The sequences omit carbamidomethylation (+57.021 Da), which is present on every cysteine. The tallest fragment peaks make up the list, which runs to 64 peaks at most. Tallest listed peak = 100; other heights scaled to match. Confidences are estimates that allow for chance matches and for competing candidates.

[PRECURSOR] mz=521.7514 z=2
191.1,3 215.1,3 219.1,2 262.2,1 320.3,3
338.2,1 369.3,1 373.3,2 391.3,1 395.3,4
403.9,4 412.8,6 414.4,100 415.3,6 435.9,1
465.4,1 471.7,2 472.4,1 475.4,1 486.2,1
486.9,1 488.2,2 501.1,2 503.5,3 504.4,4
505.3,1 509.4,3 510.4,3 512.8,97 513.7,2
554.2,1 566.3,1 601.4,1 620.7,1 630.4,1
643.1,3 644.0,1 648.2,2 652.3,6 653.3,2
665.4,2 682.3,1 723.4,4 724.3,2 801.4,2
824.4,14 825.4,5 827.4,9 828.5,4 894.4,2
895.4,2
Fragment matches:
a2: 191.1
b2: 219.1
y3: 395.3
y7(2+): 412.8
prec-H2O(2+): 512.8
b6: 648.2
y5: 652.3
y5 isotope: 653.3
y6: 723.4
y6 isotope: 724.3
y7: 824.4
y7 isotope: 825.4
Suggested sequence: AFTAQEGYR
Assignment confidence: 0.99
Also possible: none
Modifications: none; Precursor error: +0.3 ppm; Share of listed intensity explained: 45%; Bonds covered: 4 of 8; Order not fixed by the main ion series: A1-F2, Q5-E6, G7-R9

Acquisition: Species: Magallana gigas. Conditions of this sample: material: gill mitochondria; extract: phosphoprotein-enriched mitochondrial proteins. The protease here was trypsin. Fragments were measured at unit resolution, so match them within 0.5 m/z.